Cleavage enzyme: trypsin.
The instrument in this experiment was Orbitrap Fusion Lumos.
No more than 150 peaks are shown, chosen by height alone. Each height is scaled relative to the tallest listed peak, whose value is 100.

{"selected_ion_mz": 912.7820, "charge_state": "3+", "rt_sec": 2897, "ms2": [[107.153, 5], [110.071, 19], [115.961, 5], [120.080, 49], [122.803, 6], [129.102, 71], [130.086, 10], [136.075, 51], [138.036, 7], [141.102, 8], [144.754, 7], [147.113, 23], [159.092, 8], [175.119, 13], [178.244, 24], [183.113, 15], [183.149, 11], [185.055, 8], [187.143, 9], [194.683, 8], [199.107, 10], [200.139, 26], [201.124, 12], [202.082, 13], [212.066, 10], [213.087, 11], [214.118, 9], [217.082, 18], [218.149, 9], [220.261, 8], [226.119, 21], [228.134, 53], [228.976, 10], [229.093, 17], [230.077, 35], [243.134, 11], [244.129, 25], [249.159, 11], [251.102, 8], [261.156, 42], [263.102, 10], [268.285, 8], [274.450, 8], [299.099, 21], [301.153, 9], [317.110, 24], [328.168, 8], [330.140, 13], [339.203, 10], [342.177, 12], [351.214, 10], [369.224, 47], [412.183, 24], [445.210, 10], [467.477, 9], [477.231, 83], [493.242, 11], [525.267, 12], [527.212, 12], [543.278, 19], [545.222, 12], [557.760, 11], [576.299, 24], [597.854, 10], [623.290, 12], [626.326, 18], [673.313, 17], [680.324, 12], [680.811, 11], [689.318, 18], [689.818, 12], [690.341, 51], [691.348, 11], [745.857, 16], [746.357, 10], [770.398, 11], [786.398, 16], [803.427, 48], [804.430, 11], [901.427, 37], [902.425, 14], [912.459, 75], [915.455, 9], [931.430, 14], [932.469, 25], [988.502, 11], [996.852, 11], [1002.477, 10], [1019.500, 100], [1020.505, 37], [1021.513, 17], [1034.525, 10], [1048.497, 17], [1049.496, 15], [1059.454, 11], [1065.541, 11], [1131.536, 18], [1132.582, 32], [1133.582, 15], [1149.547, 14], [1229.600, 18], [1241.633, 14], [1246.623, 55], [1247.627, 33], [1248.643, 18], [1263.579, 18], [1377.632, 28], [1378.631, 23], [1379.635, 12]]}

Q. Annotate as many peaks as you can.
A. 120.080 immonium F, 129.102 y1-H2O+, 130.086 y1-NH3+, 147.113 y1+, 183.113 internal-SL-H2O, 200.139 internal-NI-CO, 201.124 internal-SL, 202.082 a2+, 212.066 b2-H2O+, 214.118 internal-NV, 217.082 internal-SE, 228.134 internal-NI, 229.093 internal-NN, 230.077 b2+, 243.134 internal-EI, 244.129 y2-NH3+, 261.156 y2+, 263.102 internal-DF, 299.099 b3-H2O+, 301.153 internal-NVS, 317.110 b3+, 330.140 internal-TNN, 342.177 internal-NNI, 412.183 b4-H2O+, 477.231 y4+, 527.212 b5-H2O+, 545.222 b5+, 576.299 y5+, 623.290 b11-H2O++, 673.313 b6+, 680.811 b12-NH3++, 689.318 b12++, 689.818 b12++ isotope, 690.341 y6+, 691.348 y6+ isotope, 745.857 b13++, 746.357 b13++ isotope, 786.398 b7+, 803.427 y7+, 804.430 y7+ isotope, 901.427 b8+, 902.425 b8+ isotope, 932.469 y8+, 1002.477 y9-NH3+, 1019.500 y9+, 1020.505 a9+, 1021.513 a9+ isotope, 1048.497 b9+, 1049.496 b9+ isotope, 1131.536 b10-H2O+, 1132.582 y10+, 1133.582 y10+ isotope, 1149.547 b10+, 1229.600 y11-NH3+, 1246.623 y11+, 1247.627 y11+ isotope, 1263.579 b11+, 1377.632 b12+, 1378.631 b12+ isotope, 1379.635 b12+ 2nd isotope

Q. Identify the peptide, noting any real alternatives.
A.
- DNSLDKIDFTNNINLSEINVSENK | confident, 99%

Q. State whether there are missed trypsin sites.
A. Missed cleavage count: 1; located after K6.

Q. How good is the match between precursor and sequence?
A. Error in ppm: -0.3 (calculated m/z 912.7823).

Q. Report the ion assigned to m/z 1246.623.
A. The peak at m/z 1246.623 belongs to y11+, i.e. the last 11 residues (NLSEINVSENK), charge 1+.